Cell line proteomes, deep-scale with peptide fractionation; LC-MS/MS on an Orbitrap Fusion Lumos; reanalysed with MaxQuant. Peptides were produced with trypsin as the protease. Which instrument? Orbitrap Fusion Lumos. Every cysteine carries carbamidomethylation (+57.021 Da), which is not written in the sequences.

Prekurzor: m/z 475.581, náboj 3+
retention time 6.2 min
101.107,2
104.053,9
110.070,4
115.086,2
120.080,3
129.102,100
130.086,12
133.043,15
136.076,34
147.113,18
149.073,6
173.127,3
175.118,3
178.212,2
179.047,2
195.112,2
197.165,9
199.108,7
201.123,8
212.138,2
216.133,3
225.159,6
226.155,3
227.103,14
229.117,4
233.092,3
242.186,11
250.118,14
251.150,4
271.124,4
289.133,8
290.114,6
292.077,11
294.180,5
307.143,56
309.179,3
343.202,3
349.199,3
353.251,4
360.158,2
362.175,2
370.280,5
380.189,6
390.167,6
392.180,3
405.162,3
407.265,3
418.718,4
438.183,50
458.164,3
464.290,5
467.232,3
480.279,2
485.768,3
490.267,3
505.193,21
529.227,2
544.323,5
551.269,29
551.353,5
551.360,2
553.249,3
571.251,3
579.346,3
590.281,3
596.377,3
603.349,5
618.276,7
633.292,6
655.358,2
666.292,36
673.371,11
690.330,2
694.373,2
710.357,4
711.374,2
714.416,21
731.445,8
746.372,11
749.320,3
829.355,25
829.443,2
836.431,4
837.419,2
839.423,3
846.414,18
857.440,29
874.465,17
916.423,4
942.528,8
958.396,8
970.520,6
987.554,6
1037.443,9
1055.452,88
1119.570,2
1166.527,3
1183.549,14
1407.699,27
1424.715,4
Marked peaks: 101.107 a1, 104.053 immonium M, 129.102 y1-H2O, 130.086 y1-NH3, 133.043 immonium C(cam), 136.076 immonium Y, 147.113 y1, 199.108 int PE-CO, 201.123 int DI-CO, 225.159 b2-NH3, 226.155 int KP, 227.103 int PE, 229.117 int DI, 242.186 b2, 289.133 y2-H2O, 290.114 y2-NH3, 292.077 int MC, 307.143 y2, 353.251 b3-NH3, 360.158 int DIM, 370.280 b3, 390.167 int PEY, 392.180 int YDI, 405.162 int IMC, 438.183 y3, 485.768 b8-NH3++, 505.193 int PEYD, 551.269 y4, 579.346 b5-NH3, 596.377 b5, 618.276 int PEYDI, 666.292 y5, 749.320 int PEYDIM, 829.355 y6, 857.440 b7-NH3, 874.465 b7, 958.396 y7, 970.520 b8-NH3, 987.554 b8, 1037.443 y8-H2O, 1055.452 y8, 1166.527 y9-NH3, 1183.549 y9, 1424.715 precursor
Rank 1: KLKPEYDIMCK, 0.99
Modifications: only the fixed ones
Molecular formula: C63H105N15O18S2
Theoretical neutral mass: 1423.7203 Da
Intensity explained: 72%
Bonds covered: 9 of 10
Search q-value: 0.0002
Precursor neutral mass: 1423.721 Da
Residues whose order the peaks leave open: K1-L2